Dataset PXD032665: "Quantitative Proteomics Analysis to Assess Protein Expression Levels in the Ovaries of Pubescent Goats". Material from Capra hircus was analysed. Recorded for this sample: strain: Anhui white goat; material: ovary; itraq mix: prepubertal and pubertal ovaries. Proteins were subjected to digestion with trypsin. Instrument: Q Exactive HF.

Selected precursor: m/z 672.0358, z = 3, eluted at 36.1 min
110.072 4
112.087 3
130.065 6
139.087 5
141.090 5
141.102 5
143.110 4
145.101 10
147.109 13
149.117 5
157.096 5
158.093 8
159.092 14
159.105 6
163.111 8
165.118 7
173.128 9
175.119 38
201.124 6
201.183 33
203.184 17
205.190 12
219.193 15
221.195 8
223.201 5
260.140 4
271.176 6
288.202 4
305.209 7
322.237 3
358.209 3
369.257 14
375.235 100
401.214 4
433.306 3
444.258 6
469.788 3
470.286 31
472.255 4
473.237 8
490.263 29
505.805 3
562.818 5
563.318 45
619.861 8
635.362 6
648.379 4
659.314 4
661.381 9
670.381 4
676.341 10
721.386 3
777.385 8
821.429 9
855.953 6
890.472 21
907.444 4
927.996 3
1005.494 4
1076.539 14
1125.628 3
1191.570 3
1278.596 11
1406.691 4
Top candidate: (itraq8)-K(itraq8)SDADLTWNSLR, 90%
Mods: an iTRAQ 8-plex tag on the N-terminus and an iTRAQ 8-plex tag on K1 | Explained intensity: 48% | Bonds covered: 9 of 11 | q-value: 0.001
Interpreted peaks: 112.087 imm(R-NH3), 158.093 y1-NH3, 159.092 imm(W), 173.128 int. SL-CO, 175.119 y1, 201.124 int. SL, 271.176 y2-NH3, 288.202 y2, 305.209 cleaved tag, 358.209 y3-NH3, 369.257 b1++, 375.235 y3, 401.214 int. LTW, 470.286 b3++, 505.805 b4++, 563.318 b5++, 619.861 b6++, 661.381 b7-H2O++, 670.381 b7++, 1125.628 b5